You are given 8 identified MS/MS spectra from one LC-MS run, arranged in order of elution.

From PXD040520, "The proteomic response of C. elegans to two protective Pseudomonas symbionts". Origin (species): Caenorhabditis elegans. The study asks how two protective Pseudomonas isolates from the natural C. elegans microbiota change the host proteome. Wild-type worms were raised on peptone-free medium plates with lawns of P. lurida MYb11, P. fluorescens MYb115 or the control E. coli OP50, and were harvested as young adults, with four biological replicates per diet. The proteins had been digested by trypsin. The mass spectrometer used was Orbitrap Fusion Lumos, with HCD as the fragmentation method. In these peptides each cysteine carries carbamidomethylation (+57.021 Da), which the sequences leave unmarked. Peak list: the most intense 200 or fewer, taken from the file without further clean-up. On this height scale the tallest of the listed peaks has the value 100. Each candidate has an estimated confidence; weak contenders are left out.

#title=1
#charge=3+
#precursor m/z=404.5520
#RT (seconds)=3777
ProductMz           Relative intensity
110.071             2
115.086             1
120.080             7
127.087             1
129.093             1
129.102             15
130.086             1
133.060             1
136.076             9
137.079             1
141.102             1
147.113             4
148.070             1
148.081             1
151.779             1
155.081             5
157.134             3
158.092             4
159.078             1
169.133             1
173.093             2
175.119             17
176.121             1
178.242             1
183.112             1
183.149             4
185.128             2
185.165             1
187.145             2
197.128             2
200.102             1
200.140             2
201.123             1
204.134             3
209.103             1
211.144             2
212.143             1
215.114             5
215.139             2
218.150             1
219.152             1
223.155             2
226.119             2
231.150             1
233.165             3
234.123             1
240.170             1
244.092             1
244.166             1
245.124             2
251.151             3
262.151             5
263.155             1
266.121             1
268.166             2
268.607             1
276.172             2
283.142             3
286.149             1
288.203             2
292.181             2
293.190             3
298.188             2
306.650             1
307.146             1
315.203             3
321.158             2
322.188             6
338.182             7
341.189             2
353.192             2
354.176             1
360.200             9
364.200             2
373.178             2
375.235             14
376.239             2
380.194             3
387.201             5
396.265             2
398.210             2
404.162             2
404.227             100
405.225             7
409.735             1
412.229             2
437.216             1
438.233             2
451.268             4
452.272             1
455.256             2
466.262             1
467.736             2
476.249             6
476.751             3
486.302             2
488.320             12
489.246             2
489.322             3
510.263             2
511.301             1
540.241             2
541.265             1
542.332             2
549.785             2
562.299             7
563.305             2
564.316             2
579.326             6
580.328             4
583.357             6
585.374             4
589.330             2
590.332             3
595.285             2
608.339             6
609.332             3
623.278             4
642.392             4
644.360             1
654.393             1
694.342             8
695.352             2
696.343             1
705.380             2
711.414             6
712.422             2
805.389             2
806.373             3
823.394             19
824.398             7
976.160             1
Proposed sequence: LFKEDQIYR, probability 99%
PTMs: none
Theoretical neutral mass: 1210.6346 Da
Error: -0.4 ppm
Species: Caenorhabditis elegans
Assigned peaks: 120.080 is immonium F, 136.076 is immonium Y, 137.079 is immonium Y M+1, 158.092 is y1-NH3, 175.119 is y1, 176.121 is y1 M+1, 233.165 is a2, 321.158 is y2-NH3, 338.182 is y2, 451.268 is y3, 452.272 is y3 M+1, 467.736 is y7-NH3++, 476.249 is y7++, 476.751 is y7++ M+1, 510.263 is b8-H2O++, 541.265 is y8-NH3++, 549.785 is y8++, 562.299 is y4-NH3, 563.305 is y4-NH3 M+1, 579.326 is y4, 580.328 is y4 M+1, 805.389 is y6-H2O, 806.373 is y6-NH3, 823.394 is y6, 824.398 is y6 M+1

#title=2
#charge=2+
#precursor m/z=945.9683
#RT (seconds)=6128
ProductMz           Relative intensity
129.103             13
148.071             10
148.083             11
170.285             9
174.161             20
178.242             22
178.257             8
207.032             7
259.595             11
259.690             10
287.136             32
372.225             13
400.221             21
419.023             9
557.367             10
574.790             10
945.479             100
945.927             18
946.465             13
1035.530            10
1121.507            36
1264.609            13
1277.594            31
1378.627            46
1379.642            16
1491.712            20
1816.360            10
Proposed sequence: TANLLTGVSEQSDEDLAK, probability 90%
PTMs: none
Theoretical neutral mass: 1889.9218 Da
Error: +0.1 ppm
Species: Caenorhabditis elegans
Assigned peaks: 129.103 is y1-H2O, 287.136 is b3, 372.225 is a4, 400.221 is b4, 1121.507 is y10, 1277.594 is y12, 1378.627 is y13, 1379.642 is y13 M+1, 1491.712 is y14

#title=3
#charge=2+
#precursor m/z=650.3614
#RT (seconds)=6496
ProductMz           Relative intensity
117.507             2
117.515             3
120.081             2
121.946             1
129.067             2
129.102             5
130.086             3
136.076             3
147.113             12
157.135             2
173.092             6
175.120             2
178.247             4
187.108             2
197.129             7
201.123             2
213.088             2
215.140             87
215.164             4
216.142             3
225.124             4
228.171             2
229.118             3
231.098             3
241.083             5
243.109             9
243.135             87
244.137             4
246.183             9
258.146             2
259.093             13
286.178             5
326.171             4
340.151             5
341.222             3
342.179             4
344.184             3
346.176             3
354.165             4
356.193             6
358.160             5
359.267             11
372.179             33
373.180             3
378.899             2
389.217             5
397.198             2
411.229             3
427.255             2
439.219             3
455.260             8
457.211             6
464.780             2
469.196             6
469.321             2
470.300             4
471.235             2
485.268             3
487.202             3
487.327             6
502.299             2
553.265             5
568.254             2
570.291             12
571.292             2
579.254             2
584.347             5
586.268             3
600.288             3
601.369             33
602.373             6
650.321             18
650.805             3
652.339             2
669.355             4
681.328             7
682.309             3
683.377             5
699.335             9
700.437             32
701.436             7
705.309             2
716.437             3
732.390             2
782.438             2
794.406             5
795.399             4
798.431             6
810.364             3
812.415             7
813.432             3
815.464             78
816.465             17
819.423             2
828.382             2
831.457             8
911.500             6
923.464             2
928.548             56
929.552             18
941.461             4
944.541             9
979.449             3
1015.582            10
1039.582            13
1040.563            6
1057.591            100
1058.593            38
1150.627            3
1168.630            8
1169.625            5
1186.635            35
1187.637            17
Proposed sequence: IEELDVNQLVK, probability 99%
PTMs: none
Theoretical neutral mass: 1298.7082 Da
Error: +0.1 ppm
Species: Caenorhabditis elegans
Assigned peaks: 129.102 is y1-H2O, 130.086 is y1-NH3, 147.113 is y1, 201.123 is int. LD-CO, 215.140 is a2, 216.142 is a2 M+1, 225.124 is b2-H2O, 228.171 is y2-H2O, 229.118 is int. LD, 231.098 is int. EE-CO, 241.083 is int. EE-H2O, 243.109 is int. NQ, 243.135 is b2, 244.137 is b2 M+1, 246.183 is y2, 259.093 is int. EE, 340.151 is int. ELD-H2O, 341.222 is int. QLV, 342.179 is int. VNQ, 344.184 is a3, 354.165 is b3-H2O, 356.193 is int. NQL, 358.160 is int. ELD, 359.267 is y3, 372.179 is b3, 373.180 is b3 M+1, 455.260 is int. VNQL, 464.780 is y8++, 470.300 is y4-NH3, 487.202 is int. EELD, 487.327 is y4, 584.347 is y5-NH3, 600.288 is b5, 601.369 is y5, 602.373 is y5 M+1, 700.437 is y6, 701.436 is y6 M+1, 795.399 is b7-H2O, 798.431 is y7-NH3, 815.464 is y7, 816.465 is y7 M+1, 928.548 is y8, 929.552 is y8 M+1, 941.461 is b8, 1039.582 is y9-H2O, 1040.563 is y9-NH3, 1057.591 is y9, 1058.593 is y9 M+1, 1168.630 is y10-H2O, 1169.625 is y10-H2O M+1, 1186.635 is y10, 1187.637 is y10 M+1

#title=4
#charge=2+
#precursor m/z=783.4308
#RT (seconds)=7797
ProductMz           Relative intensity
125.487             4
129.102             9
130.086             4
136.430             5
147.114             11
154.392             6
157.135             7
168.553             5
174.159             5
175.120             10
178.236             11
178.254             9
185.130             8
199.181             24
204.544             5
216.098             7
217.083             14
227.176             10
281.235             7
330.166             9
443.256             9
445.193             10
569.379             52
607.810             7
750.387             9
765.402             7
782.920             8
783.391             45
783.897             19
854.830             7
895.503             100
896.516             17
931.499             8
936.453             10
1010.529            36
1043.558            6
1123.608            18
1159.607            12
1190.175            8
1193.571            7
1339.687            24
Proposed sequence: LLSELDPNDPLALR, probability 90%
PTMs: none
Theoretical neutral mass: 1564.8461 Da
Error: +0.6 ppm
Assigned peaks: 157.135 is int. LA-CO, 175.120 is y1, 185.130 is int. LA, 199.181 is a2, 217.083 is int. SE, 227.176 is b2, 330.166 is int. LSE, 443.256 is b4, 445.193 is int. SELD, 569.379 is y5, 895.503 is y8, 1010.529 is y9, 1123.608 is y10, 1339.687 is y12

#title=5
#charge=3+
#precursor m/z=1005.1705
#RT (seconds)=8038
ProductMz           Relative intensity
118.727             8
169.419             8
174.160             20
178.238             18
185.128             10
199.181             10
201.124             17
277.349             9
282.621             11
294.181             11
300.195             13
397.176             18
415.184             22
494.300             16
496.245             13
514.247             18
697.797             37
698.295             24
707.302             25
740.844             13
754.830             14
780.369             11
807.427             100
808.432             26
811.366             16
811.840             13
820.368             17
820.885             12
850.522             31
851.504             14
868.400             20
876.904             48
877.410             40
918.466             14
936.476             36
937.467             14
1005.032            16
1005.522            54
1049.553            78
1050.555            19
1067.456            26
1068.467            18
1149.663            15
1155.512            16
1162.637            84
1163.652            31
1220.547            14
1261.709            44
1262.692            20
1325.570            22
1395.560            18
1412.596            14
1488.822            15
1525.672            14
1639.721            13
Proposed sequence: ALEAGMHGDNASGNSLNLVIIEPSETVFK, probability 90%
PTMs: none
Theoretical neutral mass: 3012.4863 Da
Error: +1.1 ppm
Species: Caenorhabditis elegans
Assigned peaks: 185.128 is b2, 201.124 is int. SL, 294.181 is y2, 415.184 is int. PSET, 494.300 is y4, 697.797 is b15-H2O++, 698.295 is b15-H2O++ M+1, 754.830 is b16-NH3++, 807.427 is y7, 808.432 is y7 M+1, 811.366 is b17-H2O++, 811.840 is b17-NH3++, 820.368 is b17++, 868.400 is b18-NH3++, 876.904 is b18++, 877.410 is b18++ M+1, 918.466 is y8-H2O, 936.476 is y8, 1049.553 is y9, 1050.555 is y9 M+1, 1067.456 is b11, 1068.467 is b11 M+1, 1162.637 is y10, 1261.709 is y11, 1325.570 is b14, 1395.560 is b15-NH3, 1412.596 is b15, 1488.822 is y13, 1525.672 is b16, 1639.721 is b17

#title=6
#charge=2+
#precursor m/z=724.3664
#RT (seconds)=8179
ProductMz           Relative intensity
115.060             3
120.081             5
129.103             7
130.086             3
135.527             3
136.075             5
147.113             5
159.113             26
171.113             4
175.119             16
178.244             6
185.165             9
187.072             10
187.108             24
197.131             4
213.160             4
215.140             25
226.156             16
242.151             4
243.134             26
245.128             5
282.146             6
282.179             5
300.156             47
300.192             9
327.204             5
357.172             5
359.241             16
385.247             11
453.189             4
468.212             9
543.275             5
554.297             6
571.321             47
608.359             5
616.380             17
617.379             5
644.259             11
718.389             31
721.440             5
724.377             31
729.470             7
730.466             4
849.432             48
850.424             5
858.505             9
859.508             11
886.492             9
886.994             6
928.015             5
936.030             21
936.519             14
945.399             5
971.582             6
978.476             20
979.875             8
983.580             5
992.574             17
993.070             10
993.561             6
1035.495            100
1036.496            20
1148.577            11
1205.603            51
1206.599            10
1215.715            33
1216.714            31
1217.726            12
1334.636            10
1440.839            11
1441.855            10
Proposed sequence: IEGLGEMFPDALR, probability 99%
PTMs: none
Theoretical neutral mass: 1446.7177 Da
Error: +0.4 ppm
Species: Caenorhabditis elegans
Assigned peaks: 120.081 is immonium F, 171.113 is int. GL, 175.119 is y1, 187.072 is int. EG, 215.140 is a2, 243.134 is b2, 245.128 is int. FP, 282.146 is b3-H2O, 300.156 is b3, 359.241 is y3, 554.297 is y5-NH3, 571.321 is y5, 718.389 is y6, 849.432 is y7, 978.476 is y8, 1035.495 is y9, 1036.496 is y9 M+1, 1148.577 is y10, 1205.603 is y11, 1206.599 is y11 M+1, 1334.636 is y12
Probably mixed in: SVIVDNTPKPFIELSLLQR [z=3] - 187.108 is b2, 300.192 is b3, 616.380 is y5, 858.505 is y7, 1215.715 is y10

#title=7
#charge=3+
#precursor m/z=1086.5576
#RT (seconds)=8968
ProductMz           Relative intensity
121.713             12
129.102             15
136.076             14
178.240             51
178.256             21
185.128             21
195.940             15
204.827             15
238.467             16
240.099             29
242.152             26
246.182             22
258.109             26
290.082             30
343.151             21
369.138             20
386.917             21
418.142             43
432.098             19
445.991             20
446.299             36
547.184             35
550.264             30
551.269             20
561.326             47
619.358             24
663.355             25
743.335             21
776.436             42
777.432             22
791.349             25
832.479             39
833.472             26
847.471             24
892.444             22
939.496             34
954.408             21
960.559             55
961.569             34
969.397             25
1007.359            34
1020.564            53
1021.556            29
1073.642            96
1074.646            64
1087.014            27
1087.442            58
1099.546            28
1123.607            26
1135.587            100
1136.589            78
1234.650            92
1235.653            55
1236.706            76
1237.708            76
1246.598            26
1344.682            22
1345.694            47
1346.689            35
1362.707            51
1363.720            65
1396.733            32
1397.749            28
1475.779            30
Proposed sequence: LAIPSHIDLLYCEQEIQVDSTSAIDTVVK, probability 99%
PTMs: only the fixed ones
Theoretical neutral mass: 3256.6537 Da
Error: -0.8 ppm
Species: Caenorhabditis elegans
Assigned peaks: 129.102 is y1-H2O, 136.076 is immonium Y, 185.128 is b2, 240.099 is int. EQ-H2O, 242.152 is int. IQ, 246.182 is y2, 258.109 is int. EQ, 290.082 is int. CE, 418.142 is int. CEQ, 446.299 is y4, 547.184 is int. CEQE, 550.264 is int. PSHID, 551.269 is int. PSHID M+1, 561.326 is y5, 619.358 is b6, 832.479 is y8, 847.471 is b8, 960.559 is b9, 961.569 is b9 M+1, 1020.564 is y10, 1073.642 is b10, 1074.646 is b10 M+1, 1135.587 is y11, 1136.589 is y11 M+1, 1234.650 is y12, 1235.653 is y12 M+1, 1236.706 is b11, 1237.708 is b11 M+1, 1345.694 is y13-NH3, 1346.689 is y13-NH3 M+1, 1362.707 is y13, 1363.720 is y13 M+1, 1396.733 is b12, 1475.779 is y14

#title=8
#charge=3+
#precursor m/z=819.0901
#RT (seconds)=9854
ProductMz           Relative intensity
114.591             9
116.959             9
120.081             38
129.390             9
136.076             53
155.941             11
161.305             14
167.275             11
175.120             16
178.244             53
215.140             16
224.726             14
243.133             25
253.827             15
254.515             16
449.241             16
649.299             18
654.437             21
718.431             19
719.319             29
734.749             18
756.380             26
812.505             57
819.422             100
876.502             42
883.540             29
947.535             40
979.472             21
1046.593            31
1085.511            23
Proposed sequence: LENINTAVDDIFYAGTGM[+15.9949]LLLR, probability 90%
PTMs: oxidation on M18
Theoretical neutral mass: 2454.2465 Da
Error: +0.8 ppm
Species: Caenorhabditis elegans
Assigned peaks: 120.081 is immonium F, 136.076 is immonium Y, 175.120 is y1, 215.140 is a2, 243.133 is b2, 718.431 is y6, 756.380 is b7, 812.505 is y8-CH4SO, 876.502 is y8, 883.540 is y9-CH4SO, 947.535 is y9, 1085.511 is b10